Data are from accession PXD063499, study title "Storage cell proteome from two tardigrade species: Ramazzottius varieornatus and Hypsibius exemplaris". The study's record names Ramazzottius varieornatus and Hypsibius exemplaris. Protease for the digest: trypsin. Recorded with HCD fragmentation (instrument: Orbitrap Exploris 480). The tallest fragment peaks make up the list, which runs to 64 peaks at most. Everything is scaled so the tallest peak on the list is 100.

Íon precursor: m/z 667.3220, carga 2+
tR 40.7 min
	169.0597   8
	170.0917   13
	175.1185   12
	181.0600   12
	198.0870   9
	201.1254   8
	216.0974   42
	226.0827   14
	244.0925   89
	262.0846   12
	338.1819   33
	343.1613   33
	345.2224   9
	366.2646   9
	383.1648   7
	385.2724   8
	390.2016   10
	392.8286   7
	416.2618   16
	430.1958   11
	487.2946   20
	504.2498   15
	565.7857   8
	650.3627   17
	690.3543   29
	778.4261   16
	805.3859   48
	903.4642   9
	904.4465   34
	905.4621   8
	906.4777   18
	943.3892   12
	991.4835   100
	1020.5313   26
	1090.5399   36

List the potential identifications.
1. NEVSVDSVNSAGR, firm, 99%

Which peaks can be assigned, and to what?
| m/z | ion |
|---|---|
| 175.1185 | y1 |
| 216.0974 | a2 |
| 226.0827 | b2-H2O |
| 244.0925 | b2 |
| 343.1613 | b3 |
| 430.1958 | b4 |
| 504.2498 | y5 |
| 690.3543 | y7 |
| 805.3859 | y8 |
| 904.4465 | y9 |
| 991.4835 | y10 |
| 1090.5399 | y11 |

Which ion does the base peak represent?
The signal at m/z 991.4835 is annotated y10: the last 10 residues (SVDSVNSAGR), charge 1+.

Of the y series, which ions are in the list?
y1, y5, y7, y8, y9, y10 and y11.

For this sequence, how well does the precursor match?
The error is +1.9 ppm relative to the theoretical m/z of 667.3208.